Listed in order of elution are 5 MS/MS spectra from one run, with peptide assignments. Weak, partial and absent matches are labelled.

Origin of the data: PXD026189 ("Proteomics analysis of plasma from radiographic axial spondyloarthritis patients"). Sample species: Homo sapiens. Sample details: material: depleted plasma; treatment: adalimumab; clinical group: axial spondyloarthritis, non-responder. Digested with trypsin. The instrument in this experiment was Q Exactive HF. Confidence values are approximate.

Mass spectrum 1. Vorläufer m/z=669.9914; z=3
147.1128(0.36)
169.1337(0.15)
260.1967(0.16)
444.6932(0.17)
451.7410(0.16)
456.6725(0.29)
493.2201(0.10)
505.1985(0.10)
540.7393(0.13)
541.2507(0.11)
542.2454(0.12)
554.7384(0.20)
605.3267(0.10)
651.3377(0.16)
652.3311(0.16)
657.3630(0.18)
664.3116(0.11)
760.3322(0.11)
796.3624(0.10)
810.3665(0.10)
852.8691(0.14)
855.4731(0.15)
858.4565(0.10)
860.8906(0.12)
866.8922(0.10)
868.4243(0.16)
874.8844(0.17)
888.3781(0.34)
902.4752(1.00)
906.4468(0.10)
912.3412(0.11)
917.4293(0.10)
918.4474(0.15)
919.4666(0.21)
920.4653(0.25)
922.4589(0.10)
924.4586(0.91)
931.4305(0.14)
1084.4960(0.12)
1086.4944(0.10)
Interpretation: unidentified

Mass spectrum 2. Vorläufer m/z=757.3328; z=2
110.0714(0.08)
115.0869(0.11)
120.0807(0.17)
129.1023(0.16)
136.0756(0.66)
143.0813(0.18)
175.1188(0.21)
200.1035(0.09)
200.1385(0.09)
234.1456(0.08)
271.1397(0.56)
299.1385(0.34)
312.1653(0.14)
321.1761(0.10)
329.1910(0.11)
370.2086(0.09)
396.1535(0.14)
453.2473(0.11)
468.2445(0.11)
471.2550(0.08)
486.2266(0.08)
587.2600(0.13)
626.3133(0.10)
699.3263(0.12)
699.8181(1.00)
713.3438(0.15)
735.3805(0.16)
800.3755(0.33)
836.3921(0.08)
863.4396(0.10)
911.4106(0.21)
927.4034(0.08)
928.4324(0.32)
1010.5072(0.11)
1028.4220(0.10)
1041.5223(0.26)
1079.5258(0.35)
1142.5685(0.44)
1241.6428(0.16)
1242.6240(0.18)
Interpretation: none found

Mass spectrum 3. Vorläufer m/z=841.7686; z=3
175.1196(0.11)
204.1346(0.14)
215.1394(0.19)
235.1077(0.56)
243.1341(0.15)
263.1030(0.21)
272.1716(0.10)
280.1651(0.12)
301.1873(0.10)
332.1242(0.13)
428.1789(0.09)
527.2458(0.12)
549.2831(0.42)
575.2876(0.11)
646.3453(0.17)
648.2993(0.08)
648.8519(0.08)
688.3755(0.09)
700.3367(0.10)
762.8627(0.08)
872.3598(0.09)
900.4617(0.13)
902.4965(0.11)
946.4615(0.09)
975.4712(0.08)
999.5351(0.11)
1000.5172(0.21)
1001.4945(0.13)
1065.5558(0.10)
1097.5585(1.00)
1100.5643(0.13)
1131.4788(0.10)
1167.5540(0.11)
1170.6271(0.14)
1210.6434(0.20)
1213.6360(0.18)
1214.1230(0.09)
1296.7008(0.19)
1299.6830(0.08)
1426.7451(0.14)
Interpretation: PSGGEVSEELSLKLPPNVVEESAR (0.90)
What each peak is:
175.12,y1 +R
1000.52,y9
1097.56,y10 +P
549.28,y10²⁺
1210.64,y11 +L
1213.64,y23²⁺
428.18,b5
527.25,b6 +V
872.36,b9 +SEE
1426.75,b14
1167.55,b12-H2O
215.14,int(EL-CO)
243.13,int(EL)

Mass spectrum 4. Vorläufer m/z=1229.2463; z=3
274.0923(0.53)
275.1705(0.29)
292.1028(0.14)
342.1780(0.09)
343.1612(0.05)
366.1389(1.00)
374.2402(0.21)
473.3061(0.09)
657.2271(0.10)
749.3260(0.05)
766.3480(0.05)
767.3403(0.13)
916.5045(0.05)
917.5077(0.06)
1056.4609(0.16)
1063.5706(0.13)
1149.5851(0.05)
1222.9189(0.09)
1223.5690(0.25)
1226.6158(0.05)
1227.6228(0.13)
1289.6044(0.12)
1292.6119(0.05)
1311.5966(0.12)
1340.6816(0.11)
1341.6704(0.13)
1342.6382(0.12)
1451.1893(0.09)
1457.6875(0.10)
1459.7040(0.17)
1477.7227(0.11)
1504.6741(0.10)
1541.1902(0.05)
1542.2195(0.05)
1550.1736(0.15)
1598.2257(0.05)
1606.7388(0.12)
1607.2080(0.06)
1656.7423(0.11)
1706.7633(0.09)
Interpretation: N(deam)VQFNYPHTSVTDVTQNNFHNYFGGSEIVVAGK with an M+1 precursor (0.35); NVQFN(deam)YPHTSVTDVTQNNFHNYFGGSEIVVAGK with an M+1 precursor (0.20)
What each peak is (best match):
275.17,y3 +AGK
374.24,y4 +V
473.31,y5 +V
916.50,y10
1063.57,y11 +F
1340.68,y13 +NY
1477.72,y14 +H
1342.64,y25²⁺
1459.70,y27²⁺ +PH
343.16,b3 +N(deam)VQ
767.34,b6 +FNY
1504.67,b13
1311.60,b22²⁺
1550.17,b27²⁺
1606.74,b28²⁺ +I
1451.19,y27-NH3²⁺
749.33,b6-H2O
1541.19,b27-H2O²⁺
1598.23,b28-NH3²⁺
1222.92,precursor-H2O³⁺
917.51,y10 13C

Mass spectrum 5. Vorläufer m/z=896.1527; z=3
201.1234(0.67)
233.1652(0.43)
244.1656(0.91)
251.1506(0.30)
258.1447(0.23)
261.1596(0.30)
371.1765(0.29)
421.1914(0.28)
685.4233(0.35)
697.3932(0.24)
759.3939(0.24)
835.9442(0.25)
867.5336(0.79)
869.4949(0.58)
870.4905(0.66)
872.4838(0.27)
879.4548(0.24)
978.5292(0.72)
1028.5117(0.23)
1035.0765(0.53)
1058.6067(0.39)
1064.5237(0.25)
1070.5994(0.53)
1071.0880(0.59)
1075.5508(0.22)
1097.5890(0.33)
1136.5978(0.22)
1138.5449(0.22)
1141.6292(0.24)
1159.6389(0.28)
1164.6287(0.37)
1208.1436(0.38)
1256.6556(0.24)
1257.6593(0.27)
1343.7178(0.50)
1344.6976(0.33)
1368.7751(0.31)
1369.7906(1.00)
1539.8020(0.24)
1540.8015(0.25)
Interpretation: VGLSGMAIADVTLLSGFHALRADLEK with an M+2 precursor (0.90)
What each peak is:
1256.66,y11
1343.72,y12 +S
978.53,y18²⁺
1035.08,y19²⁺ +I
1070.60,y20²⁺ +A
1164.63,y22²⁺ +GM
1208.14,y23²⁺ +S
258.14,y2-H2O
1257.66,y11 13C